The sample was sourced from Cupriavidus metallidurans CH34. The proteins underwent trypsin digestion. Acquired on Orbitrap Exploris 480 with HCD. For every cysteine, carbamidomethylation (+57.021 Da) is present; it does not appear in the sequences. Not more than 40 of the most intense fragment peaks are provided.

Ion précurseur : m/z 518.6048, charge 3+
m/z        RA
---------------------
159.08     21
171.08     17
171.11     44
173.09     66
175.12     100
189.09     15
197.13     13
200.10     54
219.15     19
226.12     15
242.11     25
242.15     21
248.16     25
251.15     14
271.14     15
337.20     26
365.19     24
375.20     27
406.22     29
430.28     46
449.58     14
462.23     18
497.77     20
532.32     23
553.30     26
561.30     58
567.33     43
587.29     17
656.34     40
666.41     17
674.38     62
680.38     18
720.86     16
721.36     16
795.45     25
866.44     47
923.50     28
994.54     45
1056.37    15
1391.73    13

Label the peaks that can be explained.
175.12 is y1 | 430.28 is y4 | 567.33 is y5 | 666.41 is y6 | 795.45 is y7 | 923.50 is y8 | 994.54 is y9 | 497.77 is y9++ | 173.09 is b2 | 553.30 is y10-NH3++ | 271.14 is int(AQA)

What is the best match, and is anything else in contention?
TATSAQAQEVHAALR
How sure: very high, 99%